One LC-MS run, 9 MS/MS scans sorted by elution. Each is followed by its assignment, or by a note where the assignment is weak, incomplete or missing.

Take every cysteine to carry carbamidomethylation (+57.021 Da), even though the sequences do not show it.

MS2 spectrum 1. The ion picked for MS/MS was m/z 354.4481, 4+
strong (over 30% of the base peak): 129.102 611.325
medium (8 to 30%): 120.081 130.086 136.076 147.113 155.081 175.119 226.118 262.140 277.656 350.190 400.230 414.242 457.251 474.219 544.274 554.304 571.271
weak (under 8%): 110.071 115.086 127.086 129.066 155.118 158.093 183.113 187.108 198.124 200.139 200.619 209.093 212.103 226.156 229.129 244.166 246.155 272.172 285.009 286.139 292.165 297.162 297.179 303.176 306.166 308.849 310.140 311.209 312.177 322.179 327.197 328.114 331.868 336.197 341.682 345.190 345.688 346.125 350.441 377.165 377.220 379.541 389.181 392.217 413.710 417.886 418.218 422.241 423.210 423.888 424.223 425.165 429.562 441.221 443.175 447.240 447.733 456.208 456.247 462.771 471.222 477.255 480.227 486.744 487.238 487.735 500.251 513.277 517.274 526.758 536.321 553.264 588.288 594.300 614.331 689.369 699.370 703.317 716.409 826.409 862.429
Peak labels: y1 = 147.11, y2 = 262.14, y3 = 377.17, y4 = 474.22, y5 = 571.27, y5(2+) = 286.14, y6 = 699.37, y6(2+) = 350.19, y7 = 862.43, y9(2+) = 544.27, y11(3+) = 429.56, b2 = 200.14, b6 = 716.41, y1-H2O = 129.10, y1-NH3 = 130.09, y4-H2O = 456.21, y5-H2O = 553.26, y7-NH3(2+) = 423.21, y8-H2O(2+) = 486.74, y8-NH3(2+) = 487.24, b2-NH3 = 183.11, b3-NH3 = 311.21, b5-NH3 = 536.32, b7-NH3(2+) = 414.24, b8-NH3(2+) = 462.77, int(PPD) = 310.14, int(PDD) = 328.11, int(PQY) = 389.18, int(PPDD) = 425.17, int(KPQY) = 517.27, int(PQYKP) = 614.33, imm Y = 136.08, y8-NH3(2+) iso1 = 487.74
Suggested sequence: KAKPQYKPPDDK (confidence 99%)

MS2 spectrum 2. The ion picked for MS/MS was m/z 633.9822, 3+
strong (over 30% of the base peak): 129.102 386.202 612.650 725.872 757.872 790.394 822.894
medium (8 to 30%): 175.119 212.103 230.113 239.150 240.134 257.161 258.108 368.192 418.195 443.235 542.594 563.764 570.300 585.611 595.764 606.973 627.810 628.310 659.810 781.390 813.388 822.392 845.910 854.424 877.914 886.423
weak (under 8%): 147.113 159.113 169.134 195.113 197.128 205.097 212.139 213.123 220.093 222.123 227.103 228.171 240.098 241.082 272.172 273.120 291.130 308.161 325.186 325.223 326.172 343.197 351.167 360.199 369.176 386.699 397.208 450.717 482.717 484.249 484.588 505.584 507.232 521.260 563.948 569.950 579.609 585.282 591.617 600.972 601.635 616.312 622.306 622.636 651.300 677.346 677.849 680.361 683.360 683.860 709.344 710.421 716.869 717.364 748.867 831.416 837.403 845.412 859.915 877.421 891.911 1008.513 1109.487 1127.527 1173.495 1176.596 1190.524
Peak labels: y1 = 175.12, y3 = 360.20, y4 = 507.23, y7(2+) = 418.20, y8(2+) = 482.72, y10 = 1190.52, y10(2+) = 595.76, y11(2+) = 659.81, y12(2+) = 709.34, y13(2+) = 757.87, y13(3+) = 505.58, y14(2+) = 822.39, y15(2+) = 886.42, b2 = 257.16, b3 = 386.20, b6 = 710.42, y4-CH4SO = 443.24, y8-CH4SO(2+) = 450.72, y10-NH3 = 1173.50, y10-CH4SO(2+) = 563.76, y11-CH4SO(2+) = 627.81, y11-NH3(2+) = 651.30, y12-CH4SO(2+) = 677.35, y13-CH4SO(2+) = 725.87, y13-H2O(2+) = 748.87, y14-CH4SO(2+) = 790.39, y14-H2O(2+) = 813.39, y15-CH4SO(2+) = 854.42, y15-H2O(2+) = 877.42, y15-NH3(2+) = 877.91, b2-H2O = 239.15, b2-NH3 = 240.13, b3-H2O = 368.19, b3-NH3 = 369.18, precursor-CH4SO(3+) = 612.65, precursor-NH3(3+) = 628.31, int(EPV-H2O) = 308.16, int(PVK) = 325.22, int(EPV) = 326.17, int(PVKPEE) = 680.36, y12-CH4SO(2+) iso1 = 677.85, y14(2+) iso1 = 822.89
Suggested sequence: KQEPVKPEEGRDM(ox)ANR (confidence 99%)

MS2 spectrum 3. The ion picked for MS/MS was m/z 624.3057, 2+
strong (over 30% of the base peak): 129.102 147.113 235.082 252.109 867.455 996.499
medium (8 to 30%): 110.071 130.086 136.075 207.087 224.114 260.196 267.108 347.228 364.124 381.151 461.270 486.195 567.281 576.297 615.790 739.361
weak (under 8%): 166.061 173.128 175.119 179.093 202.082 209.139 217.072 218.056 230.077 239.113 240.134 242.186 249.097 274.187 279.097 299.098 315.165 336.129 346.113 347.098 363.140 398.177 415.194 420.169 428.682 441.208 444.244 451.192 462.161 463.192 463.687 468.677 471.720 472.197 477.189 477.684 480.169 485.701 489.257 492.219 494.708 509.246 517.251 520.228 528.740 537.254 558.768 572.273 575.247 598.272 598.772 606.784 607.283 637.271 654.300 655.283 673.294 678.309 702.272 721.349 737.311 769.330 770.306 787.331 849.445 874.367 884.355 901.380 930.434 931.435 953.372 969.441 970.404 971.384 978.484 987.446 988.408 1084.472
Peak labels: y1 = 147.11, y2 = 260.20, y3 = 347.23, y4 = 461.27, y5 = 576.30, y6 = 739.36, y7 = 867.46, y8 = 996.50, y9(2+) = 567.28, b2 = 252.11, b3 = 381.15, b4 = 509.25, b6 = 787.33, b7 = 901.38, b7(2+) = 451.19, b8 = 988.41, b8(2+) = 494.71, y1-H2O = 129.10, y1-NH3 = 130.09, y2-H2O = 242.19, y4-NH3 = 444.24, y6-H2O = 721.35, y7-H2O = 849.45, y8-H2O = 978.48, y9-NH3(2+) = 558.77, b2-NH3 = 235.08, b3-H2O = 363.14, b3-NH3 = 364.12, b4-NH3 = 492.22, b5-H2O = 654.30, b5-NH3 = 655.28, b6-H2O = 769.33, b6-NH3 = 770.31, b7-NH3 = 884.36, b8-H2O = 970.40, b8-NH3 = 971.38, b8-H2O(2+) = 485.70, b8-NH3(2+) = 486.20, b9-NH3 = 1084.47, a2 = 224.11, precursor-NH3(2+) = 615.79, int(NS) = 202.08, int(DN) = 230.08, int(HE-CO) = 239.11, int(HE-H2O) = 249.10, int(HE) = 267.11, int(YD) = 279.10, int(NSL) = 315.17, int(YDNS) = 480.17, imm H = 110.07, imm Y = 136.08
Suggested sequence: NHEKYDNSLK (confidence 99%)

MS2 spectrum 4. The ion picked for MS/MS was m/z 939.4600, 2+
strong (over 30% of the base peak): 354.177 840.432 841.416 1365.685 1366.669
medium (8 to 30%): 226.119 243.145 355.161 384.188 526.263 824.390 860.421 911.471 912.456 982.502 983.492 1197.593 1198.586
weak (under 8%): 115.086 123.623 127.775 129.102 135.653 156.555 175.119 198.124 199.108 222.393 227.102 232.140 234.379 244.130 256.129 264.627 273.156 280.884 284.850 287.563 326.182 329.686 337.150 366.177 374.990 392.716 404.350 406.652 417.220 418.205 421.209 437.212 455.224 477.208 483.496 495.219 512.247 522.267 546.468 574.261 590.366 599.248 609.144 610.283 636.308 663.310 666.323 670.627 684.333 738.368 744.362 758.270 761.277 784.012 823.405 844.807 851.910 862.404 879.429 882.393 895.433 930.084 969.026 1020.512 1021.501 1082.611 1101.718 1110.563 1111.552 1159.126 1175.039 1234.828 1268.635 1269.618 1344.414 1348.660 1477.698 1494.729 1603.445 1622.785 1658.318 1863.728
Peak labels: y1 = 175.12, y2 = 232.14, y4 = 417.22, y7 = 744.36, y8 = 841.42, y9 = 912.46, y10 = 983.49, y11 = 1111.55, y12 = 1198.59, y13 = 1269.62, y14 = 1366.67, y15 = 1494.73, y16 = 1622.79, y17(2+) = 860.42, b3 = 256.13, b4 = 384.19, b5 = 512.25, b9 = 895.43, y8-H2O = 823.41, y8-NH3 = 824.39, y14-H2O = 1348.66, y15-NH3 = 1477.70, y17-NH3(2+) = 851.91, b4-H2O = 366.18, b5-NH3 = 495.22, b7-NH3 = 663.31, int(PQ-CO) = 198.12, int(PT) = 199.11, int(PQ) = 226.12, int(PQQ) = 354.18, int(PASQA) = 455.22, int(PQQPA) = 522.27, int(PASQAA) = 526.26, int(PPTQ(deam)GQ) = 610.28
Suggested sequence: SAPQQPASQAAPPTQ(deam)GQGR (confidence 70%); else SAPQQPASQAAPPTQGQ(deam)GR (confidence 30%)
The doubt is over which residue is modified.

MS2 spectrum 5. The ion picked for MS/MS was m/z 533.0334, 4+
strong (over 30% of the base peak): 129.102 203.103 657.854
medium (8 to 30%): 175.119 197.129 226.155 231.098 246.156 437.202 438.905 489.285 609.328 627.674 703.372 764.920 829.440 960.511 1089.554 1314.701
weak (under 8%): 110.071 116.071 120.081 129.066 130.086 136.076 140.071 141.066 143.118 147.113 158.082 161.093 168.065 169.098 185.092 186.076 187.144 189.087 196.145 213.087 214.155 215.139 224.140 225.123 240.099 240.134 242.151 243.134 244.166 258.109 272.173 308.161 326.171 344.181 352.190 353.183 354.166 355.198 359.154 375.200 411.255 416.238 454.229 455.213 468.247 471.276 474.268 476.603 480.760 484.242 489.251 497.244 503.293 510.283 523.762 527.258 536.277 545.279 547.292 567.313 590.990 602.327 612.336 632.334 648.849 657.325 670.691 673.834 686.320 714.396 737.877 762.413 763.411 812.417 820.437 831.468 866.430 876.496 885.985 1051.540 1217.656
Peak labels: y1 = 175.12, y2 = 246.16, y3 = 375.20, y4 = 503.29, y5 = 632.33, y6 = 703.37, y6(2+) = 352.19, y7 = 831.47, y7(2+) = 416.24, y8 = 960.51, y8(2+) = 480.76, y9 = 1089.55, y9(2+) = 545.28, y10 = 1217.66, y10(2+) = 609.33, y11 = 1314.70, y11(2+) = 657.85, y11(3+) = 438.91, y12(2+) = 714.40, y12(3+) = 476.60, y13(2+) = 764.92, y13(3+) = 510.28, y14(2+) = 829.44, y15(2+) = 885.99, y15(3+) = 590.99, b2 = 231.10, b3 = 359.15, y5-NH3(2+) = 308.16, y9-H2O(2+) = 536.28, y11-H2O(2+) = 648.85, y14-H2O(2+) = 820.44, b2-H2O = 213.09, b4-H2O = 454.23, b4-NH3 = 455.21, a2 = 203.10, int(TI-CO) = 187.14, int(TI-H2O) = 197.13, int(QL-CO) = 214.16, int(TI) = 215.14, int(LE-H2O) = 225.12, int(PK) = 226.16, int(EQ-H2O) = 240.10, int(QL) = 242.15, int(LE) = 243.13, int(EQ) = 258.11, int(LET-H2O) = 326.17, int(LET) = 344.18, int(PKE) = 355.20, int(PKEE) = 484.24, int(PKEEK) = 612.34
Suggested sequence: TEQLETIPKEEKAEKEAR (confidence 99%)

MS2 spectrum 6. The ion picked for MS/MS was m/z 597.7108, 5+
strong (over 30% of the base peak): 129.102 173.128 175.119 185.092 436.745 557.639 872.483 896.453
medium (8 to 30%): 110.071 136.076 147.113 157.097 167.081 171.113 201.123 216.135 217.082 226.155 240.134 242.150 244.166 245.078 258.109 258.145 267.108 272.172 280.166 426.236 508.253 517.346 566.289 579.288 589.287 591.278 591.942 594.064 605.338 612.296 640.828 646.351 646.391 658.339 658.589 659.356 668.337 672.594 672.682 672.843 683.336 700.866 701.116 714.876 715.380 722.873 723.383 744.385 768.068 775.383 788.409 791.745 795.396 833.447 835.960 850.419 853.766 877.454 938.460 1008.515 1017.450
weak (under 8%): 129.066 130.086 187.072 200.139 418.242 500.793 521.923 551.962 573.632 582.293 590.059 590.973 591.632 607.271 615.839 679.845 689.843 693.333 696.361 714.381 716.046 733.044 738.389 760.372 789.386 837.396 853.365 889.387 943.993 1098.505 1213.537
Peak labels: y1 = 175.12, y4 = 517.35, y5 = 646.39, y5(3+) = 216.14, y7 = 872.48, y7(2+) = 436.75, y8(2+) = 500.79, y10(2+) = 615.84, y11(2+) = 659.36, y12(2+) = 723.38, y14(2+) = 835.96, y14(3+) = 557.64, y16(2+) = 943.99, y17(2+) = 1008.52, y17(3+) = 672.68, y18(3+) = 715.38, y19(3+) = 744.39, y20(3+) = 768.07, y21(3+) = 791.75, y23(3+) = 853.77, y24(3+) = 877.45, y25(3+) = 896.45, b2 = 185.09, b5 = 426.24, b7 = 612.30, b8 = 683.34, y3-NH3(2+) = 200.14, y12-H2O(2+) = 714.38, y12-NH3(2+) = 714.88, b2-H2O = 167.08, b3-H2O = 280.17, a2 = 157.10, int(GA) = 129.07, int(LG) = 171.11, int(SL-CO) = 173.13, int(GE) = 187.07, int(SL) = 201.12, int(ES) = 217.08, int(PK) = 226.16, int(KE-H2O) = 240.13, int(LGA) = 242.15, int(AGE) = 258.11, int(KE) = 258.15
Suggested sequence: PSLGAGEAASKESEPKQSTEKPEETLKR (confidence 99%)

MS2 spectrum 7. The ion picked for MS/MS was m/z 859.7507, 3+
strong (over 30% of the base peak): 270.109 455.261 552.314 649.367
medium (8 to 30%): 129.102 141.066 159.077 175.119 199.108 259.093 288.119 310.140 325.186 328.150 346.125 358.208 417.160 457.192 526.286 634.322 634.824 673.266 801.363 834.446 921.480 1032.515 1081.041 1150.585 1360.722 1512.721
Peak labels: y4 = 358.21, y5 = 455.26, y6 = 552.31, y7 = 649.37, y7(2+) = 325.19, y10 = 834.45, y11 = 921.48, y13 = 1150.59, y15 = 1360.72, y21(2+) = 1032.52, y22(2+) = 1081.04, b2 = 159.08, b3 = 288.12, b4 = 417.16, y1-H2O = 129.10, b2-H2O = 141.07, b3-H2O = 270.11, int(PT) = 199.11, int(EE) = 259.09, int(EPT-H2O) = 310.14, int(EPT) = 328.15, int(SEE) = 346.13, int(EEPT) = 457.19, int(PTEESE) = 673.27
Suggested sequence: ASEEPTEESEKPLTQSGGAPPPPGGK (confidence 90%)

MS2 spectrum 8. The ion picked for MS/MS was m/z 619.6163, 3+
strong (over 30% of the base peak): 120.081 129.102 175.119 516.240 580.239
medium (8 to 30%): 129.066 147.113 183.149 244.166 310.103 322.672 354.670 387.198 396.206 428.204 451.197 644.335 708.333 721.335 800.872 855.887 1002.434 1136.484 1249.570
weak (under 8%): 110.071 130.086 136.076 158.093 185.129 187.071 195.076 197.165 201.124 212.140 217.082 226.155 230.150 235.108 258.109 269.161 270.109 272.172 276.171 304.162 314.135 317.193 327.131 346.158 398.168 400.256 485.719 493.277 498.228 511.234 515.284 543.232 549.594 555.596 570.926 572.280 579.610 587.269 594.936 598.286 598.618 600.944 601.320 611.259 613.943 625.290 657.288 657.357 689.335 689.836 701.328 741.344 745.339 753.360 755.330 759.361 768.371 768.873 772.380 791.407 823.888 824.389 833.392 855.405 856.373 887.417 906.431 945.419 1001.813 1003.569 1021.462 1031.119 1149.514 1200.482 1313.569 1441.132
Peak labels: y1 = 175.12, y2 = 304.16, y3 = 451.20, y4 = 580.24, y5 = 708.33, y5(2+) = 354.67, y6 = 855.41, y6(2+) = 428.20, y7(2+) = 485.72, y8(2+) = 543.23, y9 = 1200.48, y10 = 1313.57, y10(2+) = 657.29, y11(2+) = 721.34, b2 = 129.07, b3 = 258.11, b7 = 657.36, b8 = 772.38, b9 = 887.42, b10 = 1002.43, b11 = 1149.51, y1-NH3 = 158.09, y3-CH4SO = 387.20, y4-CH4SO = 516.24, y5-CH4SO = 644.34, y5-CH4SO(2+) = 322.67, y5-NH3(2+) = 346.16, y6-CH4SO = 791.41, y6-CH4SO(2+) = 396.21, y7-CH4SO = 906.43, y8-CH4SO = 1021.46, y8-CH4SO(2+) = 511.23, y9-CH4SO = 1136.48, y10-CH4SO = 1249.57, y10-CH4SO(2+) = 625.29, y11-CH4SO(2+) = 689.34, y14-H2O(2+) = 855.89, y14-NH3(2+) = 856.37, b5-H2O = 398.17, precursor-CH4SO(3+) = 598.29, precursor-NH3(3+) = 613.94, int(GTKL) = 400.26, imm F = 120.08, precursor-CH4SO(3+) iso1 = 598.62, y11-CH4SO(2+) iso1 = 689.84
Suggested sequence: GAEGTKLDDDFKEM(ox)ER (confidence 99%)

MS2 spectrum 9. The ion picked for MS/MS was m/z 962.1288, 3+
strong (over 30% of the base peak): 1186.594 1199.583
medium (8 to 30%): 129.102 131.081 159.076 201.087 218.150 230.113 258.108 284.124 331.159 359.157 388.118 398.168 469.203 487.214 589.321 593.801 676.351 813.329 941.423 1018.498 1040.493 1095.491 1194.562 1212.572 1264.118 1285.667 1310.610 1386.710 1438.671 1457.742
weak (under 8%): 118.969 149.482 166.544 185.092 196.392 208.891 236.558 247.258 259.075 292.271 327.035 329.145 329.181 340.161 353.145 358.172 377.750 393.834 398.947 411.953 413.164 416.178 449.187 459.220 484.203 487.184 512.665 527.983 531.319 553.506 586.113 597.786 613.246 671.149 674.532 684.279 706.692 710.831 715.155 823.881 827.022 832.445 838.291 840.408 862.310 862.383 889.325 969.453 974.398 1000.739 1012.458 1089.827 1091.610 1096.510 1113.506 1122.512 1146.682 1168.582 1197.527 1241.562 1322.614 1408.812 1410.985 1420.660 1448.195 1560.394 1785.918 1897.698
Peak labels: y2 = 218.15, y5 = 589.32, y6 = 676.35, y8 = 832.45, y10 = 1018.50, y12 = 1186.59, y12(2+) = 593.80, y13 = 1285.67, y14 = 1386.71, y15 = 1457.74, y18 = 1785.92, y24(2+) = 1199.58, b2 = 159.08, b3 = 230.11, b4 = 359.16, b5 = 416.18, b6 = 487.21, y1-H2O = 129.10, y3-H2O = 329.18, y12-H2O = 1168.58, b5-H2O = 398.17, b6-H2O = 469.20, b24-NH3(2+) = 1096.51, a2 = 131.08, a4 = 331.16, a6 = 459.22, int(AE) = 201.09, int(AEG) = 258.11, int(PGE) = 284.12, int(AAEG) = 329.15, int(PGEE) = 413.16, int(PGEEA) = 484.20, int(PGEEAE) = 613.25
Suggested sequence: SAAEGAPGEEAEAEKATVPAGEGVSLEEAK (confidence 99%)

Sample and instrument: Origin (species): Homo sapiens. Note that fragmentation was by HCD.